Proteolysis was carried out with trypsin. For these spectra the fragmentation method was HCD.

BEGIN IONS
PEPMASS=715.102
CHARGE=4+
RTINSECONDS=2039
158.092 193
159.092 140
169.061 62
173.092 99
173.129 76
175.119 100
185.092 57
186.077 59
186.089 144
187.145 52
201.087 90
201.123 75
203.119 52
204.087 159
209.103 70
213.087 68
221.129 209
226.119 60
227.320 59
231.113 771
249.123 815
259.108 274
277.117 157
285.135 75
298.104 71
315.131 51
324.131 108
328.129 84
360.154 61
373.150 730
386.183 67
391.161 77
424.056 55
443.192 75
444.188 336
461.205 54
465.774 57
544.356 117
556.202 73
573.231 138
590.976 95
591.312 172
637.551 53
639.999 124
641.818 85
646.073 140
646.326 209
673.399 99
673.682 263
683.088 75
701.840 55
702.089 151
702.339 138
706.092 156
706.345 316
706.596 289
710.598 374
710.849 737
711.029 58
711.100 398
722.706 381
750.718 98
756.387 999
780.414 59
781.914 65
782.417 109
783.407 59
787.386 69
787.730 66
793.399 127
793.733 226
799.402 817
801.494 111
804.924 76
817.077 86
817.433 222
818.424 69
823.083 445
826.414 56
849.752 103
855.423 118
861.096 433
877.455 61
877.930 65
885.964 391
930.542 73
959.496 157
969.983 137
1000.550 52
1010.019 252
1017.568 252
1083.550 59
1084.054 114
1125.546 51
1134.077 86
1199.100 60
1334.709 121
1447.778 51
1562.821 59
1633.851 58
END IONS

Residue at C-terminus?
That is lysine (K).

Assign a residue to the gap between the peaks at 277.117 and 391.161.
Observed difference: 114.044. Matching residue: asparagine (N). Residue mass: 114.043.

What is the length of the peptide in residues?
Length: 24 residues.

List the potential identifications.
EFNAETFTFHADICTLSEKERQIK 99%

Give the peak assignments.
756.39 y(19)^3+; 799.40 y(20)^3+; 249.12 a(2); 710.85 prec-NH3^4+; 373.15 b(3)-H2O; 823.08 y(21)^3+; 861.10 y(22)^3+; 711.10 prec-NH3^4+ isotope; 885.96 y(15)^2+; 722.71 y(18)^3+; 710.60 prec-H2O^4+; 444.19 b(4)-H2O; 259.11 b(2)-H2O; 673.68 y(17)^3+; 1017.57 y(8); 1010.02 y(17)^2+; 817.43 y(14)^2+; 646.33 y(22)^4+ isotope; 158.09 internal NA-CO; 591.31 y(15)^3+ isotope; 277.12 b(2); 959.50 y(16)^2+; 186.09 internal NA; 646.07 y(22)^4+; 573.23 b(5)-H2O; 640.00 y(16)^3+; 1334.71 y(11); 544.36 y(4); 1084.05 y(18)^2+ isotope; 801.49 y(6); 782.42 y(13)^2+ isotope; 324.13 internal HAD; 173.09 internal AE-CO; 673.40 y(5); 590.98 y(15)^3+; 201.09 internal AE; 1134.08 y(19)^2+; 391.16 b(3); 173.13 internal LS-CO; 201.12 internal LS; 285.14 internal FH; 930.54 y(7); 209.10 internal HA; 386.18 internal TFH; 781.91 y(13)^2+; 877.46 y(15)-NH3^2+; 1083.55 y(18)^2+; 1562.82 y(13); 1633.85 y(14); 465.77 y(7)^2+; 1000.55 y(8)-NH3; 315.13 internal NAE